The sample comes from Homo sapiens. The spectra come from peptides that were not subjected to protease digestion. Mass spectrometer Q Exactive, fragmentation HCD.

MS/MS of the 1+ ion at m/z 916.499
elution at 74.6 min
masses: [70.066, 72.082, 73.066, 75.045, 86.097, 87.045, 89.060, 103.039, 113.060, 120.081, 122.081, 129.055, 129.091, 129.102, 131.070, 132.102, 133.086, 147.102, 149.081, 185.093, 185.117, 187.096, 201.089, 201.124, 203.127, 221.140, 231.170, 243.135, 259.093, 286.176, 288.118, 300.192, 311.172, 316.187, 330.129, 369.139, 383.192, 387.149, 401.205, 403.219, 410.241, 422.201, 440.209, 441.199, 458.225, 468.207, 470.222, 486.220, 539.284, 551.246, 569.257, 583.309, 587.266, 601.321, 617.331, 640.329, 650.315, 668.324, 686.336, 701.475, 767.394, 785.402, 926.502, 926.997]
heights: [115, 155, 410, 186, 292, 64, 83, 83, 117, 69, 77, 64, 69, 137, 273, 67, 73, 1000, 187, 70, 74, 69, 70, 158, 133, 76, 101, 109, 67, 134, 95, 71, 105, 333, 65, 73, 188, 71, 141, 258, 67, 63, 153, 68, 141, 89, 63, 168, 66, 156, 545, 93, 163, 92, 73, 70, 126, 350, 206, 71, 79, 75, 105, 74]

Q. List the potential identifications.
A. AESIISPSL (high, 95%)

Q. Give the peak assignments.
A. y1 = 132.102 | y3 = 316.187 | y4 = 403.219 | b2 = 201.089 | b3 = 288.118 | b4 = 401.205 | b6 = 601.321 | b8 = 785.402 | y2-H2O = 201.124 | b4-H2O = 383.192 | b6-H2O = 583.309 | b8-H2O = 767.394 | immonium P = 70.066 | immonium L/I = 86.097
Probably mixed in: EEAGVTVVL/1 at m/z 916.50, with y2 = 231.170 | b2 = 259.093 | b3 = 330.129 | b4 = 387.149 | b5 = 486.220 | b6 = 587.266 | b7 = 686.336